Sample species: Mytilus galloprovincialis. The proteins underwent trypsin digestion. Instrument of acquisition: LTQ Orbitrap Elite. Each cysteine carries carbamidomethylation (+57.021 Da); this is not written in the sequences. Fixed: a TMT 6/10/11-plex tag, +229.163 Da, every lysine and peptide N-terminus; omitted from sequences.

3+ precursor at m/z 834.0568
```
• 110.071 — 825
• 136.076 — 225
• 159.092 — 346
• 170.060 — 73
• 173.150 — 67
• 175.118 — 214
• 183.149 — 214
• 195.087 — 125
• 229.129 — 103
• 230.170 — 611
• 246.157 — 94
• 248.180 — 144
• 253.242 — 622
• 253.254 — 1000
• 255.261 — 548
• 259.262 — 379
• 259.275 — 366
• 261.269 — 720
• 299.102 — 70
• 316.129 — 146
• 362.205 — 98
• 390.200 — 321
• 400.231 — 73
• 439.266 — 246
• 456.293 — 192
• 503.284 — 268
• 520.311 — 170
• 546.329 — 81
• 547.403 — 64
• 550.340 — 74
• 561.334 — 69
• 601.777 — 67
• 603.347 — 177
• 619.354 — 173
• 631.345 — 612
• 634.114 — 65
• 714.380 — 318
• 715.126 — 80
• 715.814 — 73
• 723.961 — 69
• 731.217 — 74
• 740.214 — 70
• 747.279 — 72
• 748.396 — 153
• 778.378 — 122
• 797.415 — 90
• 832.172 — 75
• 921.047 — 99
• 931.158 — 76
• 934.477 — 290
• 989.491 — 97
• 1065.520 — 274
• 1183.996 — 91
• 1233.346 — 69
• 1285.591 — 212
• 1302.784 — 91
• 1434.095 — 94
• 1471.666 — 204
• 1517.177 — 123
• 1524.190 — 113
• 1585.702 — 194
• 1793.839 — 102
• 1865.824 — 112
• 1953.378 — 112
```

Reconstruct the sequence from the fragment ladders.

Since the precursor at m/z 834.0568 has charge 3+, its neutral mass is 2499.149 Da.

Start at 19.018 (water plus a proton) and follow the y series from the C-terminus:
y1 175.118: +156.100 = R
y2 246.157: +71.039 = A
y4 456.293: +210.136 = a gap, perhaps L/I + P
y5 619.354: +163.061 = Y
y6 748.396: +129.042 = E
y7 934.477: +186.081 = W
y8 1065.520: +131.043 = M
y10 1285.591: +220.071 = a gap, perhaps G + Y
y11 1471.666: +186.075 = W
From the final y ion to the whole peptide (MH+): 1028.49 = an open gap

b ladder, starting at 1.007 for a proton, read from the N-terminus:
b1 390.200: +389.193 = C(+57.02) with the terminal +229.16
b2 503.284: +113.084 = L/I
b3 631.345: +128.061 = Q
b4 778.378: +147.033 = M(+15.99)

b 778.378 plus y 1471.666 differs from the neutral mass plus two protons by 251.12 = a gap, perhaps H + N

The steps fix CLQM(ox)(251.12 Da)W(220.071 Da)MWEY(210.136 Da)AR, where a mass stands for residues that they leave open. L is written for L/I.

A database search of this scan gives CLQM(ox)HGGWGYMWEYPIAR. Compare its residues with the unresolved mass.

251.12 Da is HGG, whose residues add up to 251.102.
220.071 Da is GY, whose residues add up to 220.085.
210.136 Da is PI, whose residues add up to 210.137.
Peptide mass: 2499.149 Da (calculated).

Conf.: high, 99%
Ion assignments: 175.12: y1; 246.16: y2; 456.29: y4; 619.35: y5; 748.40: y6; 934.48: y7; 1065.52: y8; 1285.59: y10; 1471.67: y11; 390.20: b1; 503.28: b2; 631.35: b3; 778.38: b4; 229.13: y2-NH3; 439.27: y4-NH3; 714.38: b4-CH4SO; 362.21: a1; 603.35: a3; 195.09: int HG; 316.13: int WE; 110.07: imm(H); 136.08: imm(Y); 159.09: imm(W); 230.17: tag ion